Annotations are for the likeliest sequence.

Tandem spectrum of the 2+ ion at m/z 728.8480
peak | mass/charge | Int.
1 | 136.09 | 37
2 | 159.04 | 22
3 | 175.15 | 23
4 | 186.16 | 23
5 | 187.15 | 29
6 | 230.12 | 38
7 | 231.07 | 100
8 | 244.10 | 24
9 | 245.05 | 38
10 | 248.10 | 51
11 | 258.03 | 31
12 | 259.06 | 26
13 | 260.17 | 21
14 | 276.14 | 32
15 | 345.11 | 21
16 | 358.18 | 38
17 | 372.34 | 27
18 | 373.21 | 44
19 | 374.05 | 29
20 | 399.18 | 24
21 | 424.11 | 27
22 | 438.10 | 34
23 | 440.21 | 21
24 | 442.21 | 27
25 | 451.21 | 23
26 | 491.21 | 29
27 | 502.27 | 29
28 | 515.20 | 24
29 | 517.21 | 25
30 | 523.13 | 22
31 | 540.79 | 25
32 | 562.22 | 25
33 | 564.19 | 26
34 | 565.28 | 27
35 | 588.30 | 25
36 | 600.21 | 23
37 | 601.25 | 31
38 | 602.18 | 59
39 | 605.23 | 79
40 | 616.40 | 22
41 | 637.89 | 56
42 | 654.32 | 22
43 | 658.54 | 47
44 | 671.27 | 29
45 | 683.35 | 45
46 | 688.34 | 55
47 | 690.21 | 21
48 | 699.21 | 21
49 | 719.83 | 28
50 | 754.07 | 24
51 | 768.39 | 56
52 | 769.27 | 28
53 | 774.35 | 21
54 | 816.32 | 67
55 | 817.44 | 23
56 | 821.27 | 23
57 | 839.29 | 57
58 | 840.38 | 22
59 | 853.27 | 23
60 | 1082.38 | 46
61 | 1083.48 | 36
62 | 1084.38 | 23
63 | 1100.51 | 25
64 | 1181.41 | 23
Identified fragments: 491.21 -> y4, 605.23 -> y5 +N, 768.39 -> y6 +Y, 839.29 -> y7 +A, 1082.38 -> y9 +NE, 1181.41 -> y10 +V, 276.14 -> b2 +QF, 588.30 -> y5-NH3, 258.03 -> b2-H2O, 358.18 -> b3-NH3, 600.21 -> b5-H2O, 601.25 -> b5-NH3, 671.27 -> b6-H2O, 248.10 -> a2, 719.83 -> precursor-H2O²⁺, 136.09 -> Imm-Y, 769.27 -> y6 13C, 840.38 -> y7 13C, 1083.48 -> y9 13C
Top candidate: QFVNEAYNC[Carbamidomethyl]ALK
Match probability: 99%
Modifications: carbamidomethylation on C9 | Chemical formula: C64H97N17O20S | Calculated mass: 1455.6816 Da | Precursor error: -0.1 ppm | Matched intensity: 33% | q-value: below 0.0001 | Taxon: Trichodesmium erythraeum | Precursor neutral mass: 1455.681 Da

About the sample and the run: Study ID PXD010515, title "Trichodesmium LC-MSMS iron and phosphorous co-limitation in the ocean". Sampled organism(s): Trichodesmium erythraeum IMS101. Sample conditions: strain: IMS101. The peptides result from digestion with trypsin. The spectra were recorded on Orbitrap Fusion. Fragment masses are of low resolution, good to about 0.5 m/z.